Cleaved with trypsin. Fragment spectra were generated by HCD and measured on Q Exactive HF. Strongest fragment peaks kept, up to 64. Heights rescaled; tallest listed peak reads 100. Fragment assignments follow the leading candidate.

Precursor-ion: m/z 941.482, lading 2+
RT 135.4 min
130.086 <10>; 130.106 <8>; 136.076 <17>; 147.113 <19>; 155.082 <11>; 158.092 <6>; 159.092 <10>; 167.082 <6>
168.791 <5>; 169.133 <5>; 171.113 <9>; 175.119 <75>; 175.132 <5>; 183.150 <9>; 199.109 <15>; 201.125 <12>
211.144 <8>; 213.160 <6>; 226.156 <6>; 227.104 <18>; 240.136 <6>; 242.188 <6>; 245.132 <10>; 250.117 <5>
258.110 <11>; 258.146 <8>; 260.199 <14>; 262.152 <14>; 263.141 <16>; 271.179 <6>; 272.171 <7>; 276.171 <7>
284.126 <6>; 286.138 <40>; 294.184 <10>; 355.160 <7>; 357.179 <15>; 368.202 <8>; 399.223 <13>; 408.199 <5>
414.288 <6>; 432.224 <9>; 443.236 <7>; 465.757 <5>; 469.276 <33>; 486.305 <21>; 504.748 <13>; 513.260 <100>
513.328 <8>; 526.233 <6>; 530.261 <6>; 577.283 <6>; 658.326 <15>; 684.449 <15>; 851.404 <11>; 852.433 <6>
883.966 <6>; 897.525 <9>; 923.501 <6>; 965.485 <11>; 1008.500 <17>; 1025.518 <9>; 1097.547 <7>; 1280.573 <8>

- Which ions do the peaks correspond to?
  175.119 y1, 432.224 y3, 658.326 y5, 1025.518 y8, 513.260 y8 2+, 883.966 y15 2+, 286.138 b3, 399.223 b4, 530.261 b5, 158.092 y1-NH3, 1008.500 y8-NH3, 504.748 y8-NH3 2+, 258.146 a3, 355.160 int. PEQ, 368.202 int. PNR

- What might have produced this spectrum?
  {"DGLLMVIDPNRPEQER": "almost certain, 99%"}

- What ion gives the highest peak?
  m/z: 513.260 | Ion: y8 2+ | Description: the last 8 residues (PNRPEQER), charge 2+

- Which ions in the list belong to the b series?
  b3, b4 and b5.